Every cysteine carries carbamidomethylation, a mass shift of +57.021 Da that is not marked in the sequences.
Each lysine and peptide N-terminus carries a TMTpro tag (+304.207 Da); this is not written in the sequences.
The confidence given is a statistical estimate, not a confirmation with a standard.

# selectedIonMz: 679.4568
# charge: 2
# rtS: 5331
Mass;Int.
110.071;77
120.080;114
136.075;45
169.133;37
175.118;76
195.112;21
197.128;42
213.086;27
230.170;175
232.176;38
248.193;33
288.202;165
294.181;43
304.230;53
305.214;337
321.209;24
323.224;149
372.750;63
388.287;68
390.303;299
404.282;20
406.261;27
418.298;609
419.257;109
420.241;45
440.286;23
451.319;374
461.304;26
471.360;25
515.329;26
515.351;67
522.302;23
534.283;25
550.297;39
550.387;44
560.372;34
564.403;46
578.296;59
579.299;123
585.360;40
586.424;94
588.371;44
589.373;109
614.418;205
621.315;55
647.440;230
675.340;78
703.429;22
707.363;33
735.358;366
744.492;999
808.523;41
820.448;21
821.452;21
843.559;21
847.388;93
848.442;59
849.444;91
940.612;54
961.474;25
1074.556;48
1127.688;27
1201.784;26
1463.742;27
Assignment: LPVPPVK
Estimated confidence: near certain, 99%
Molecular formula: C53[13C]14H114N10[15N]4O14; Calculated monoisotopic mass: 1356.8990 Da; Share of listed intensity explained: 55%; Bonds covered: 6 of 6; Source protein: MKI67 FHA domain-interacting nucleolar phosphoprotein (Nifk, Q91VE6); Position in protein: 287-293; Species: Mus musculus; Observed mass: 1356.899 Da
Annotated peaks: 169.133 int PV-CO; 195.112 int PP; 197.128 int PV; 294.181 int PVP; 305.214 cleaved tag; 372.750 y4++; 390.303 a1+; 418.298 b1+; 451.319 y1+; 515.351 b2+; 550.387 y2+; 586.424 a3+; 614.418 b3+; 647.440 y3+; 744.492 y4+; 808.523 b5+; 843.559 y5+; 940.612 y6+
Another precursor seems to contribute: DNSNIILLGDSQGDLR (3+, m/z 678.70): 175.118 y1+; 288.202 y2+; 534.283 b2+; 621.315 b3+; 675.340 y6+; 735.358 b4+; 847.388 y8+; 848.442 b5+

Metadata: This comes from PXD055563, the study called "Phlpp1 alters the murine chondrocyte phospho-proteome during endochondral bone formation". Species: Mus musculus. The sample: material: chondrocytes; extract: total protein (unenriched); fraction: 09. Protein cleavage by trypsin. MS instrument: Orbitrap Fusion Lumos.